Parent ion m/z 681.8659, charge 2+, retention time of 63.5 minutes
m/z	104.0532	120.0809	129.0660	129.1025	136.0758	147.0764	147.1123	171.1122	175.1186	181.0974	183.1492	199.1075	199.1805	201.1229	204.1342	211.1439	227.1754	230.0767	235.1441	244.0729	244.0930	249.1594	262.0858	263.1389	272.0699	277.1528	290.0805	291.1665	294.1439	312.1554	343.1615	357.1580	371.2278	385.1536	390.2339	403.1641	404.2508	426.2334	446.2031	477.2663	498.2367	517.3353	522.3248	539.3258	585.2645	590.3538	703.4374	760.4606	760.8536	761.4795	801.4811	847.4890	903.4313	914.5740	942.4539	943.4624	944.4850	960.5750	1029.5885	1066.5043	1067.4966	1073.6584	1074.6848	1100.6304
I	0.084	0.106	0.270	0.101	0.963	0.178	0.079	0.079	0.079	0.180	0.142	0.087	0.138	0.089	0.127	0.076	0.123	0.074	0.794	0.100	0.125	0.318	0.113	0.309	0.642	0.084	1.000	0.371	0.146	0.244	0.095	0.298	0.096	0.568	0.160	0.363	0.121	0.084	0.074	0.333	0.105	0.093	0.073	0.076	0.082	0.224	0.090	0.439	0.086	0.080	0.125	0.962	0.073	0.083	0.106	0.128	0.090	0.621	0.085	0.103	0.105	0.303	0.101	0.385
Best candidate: EC(cam)ILSGLLSVSGK [secure]
PTMs: carbamidomethylation on C2 | Elemental formula: C58H103N15O20S | Calculated mass: 1361.7225 Da | Intensity explained: 51% | Backbone bonds with an ion: 11 of 12 | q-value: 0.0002 | Protein: Rab GDP dissociation inhibitor (PSYICH_LOCUS1420, A0A9P0G5Q4) | Taxon: Psylliodes chrysocephalus | Precursor neutral mass: 1361.717 Da
Assignments:
y_1 147.1123
y_2 204.1342
y_3 291.1665
y_4 390.2339
y_5 477.2663
y_6 590.3538
y_7 703.4374
y_8 760.4606
y_9 847.4890
y_10 960.5750
y_11 1073.6584
b_2 290.0805
b_3 403.1641
y_1-H2O 129.1025
b_2-H2O 272.0699
b_3-H2O 385.1536
b_4-H2O 498.2367
b_5-H2O 585.2645
a_2 262.0858
int GL 171.1122
int IL-CO 199.1805
int LS 201.1229
int IL 227.1754
int ILSG 371.2278

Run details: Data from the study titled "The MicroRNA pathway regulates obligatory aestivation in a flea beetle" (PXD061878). Biological source: Psylliodes chrysocephalus. Conditions of this sample: material: whole body, adult females (pool of 4). The peptides result from digestion with trypsin. Fragment spectra were generated by HCD and measured on Q Exactive.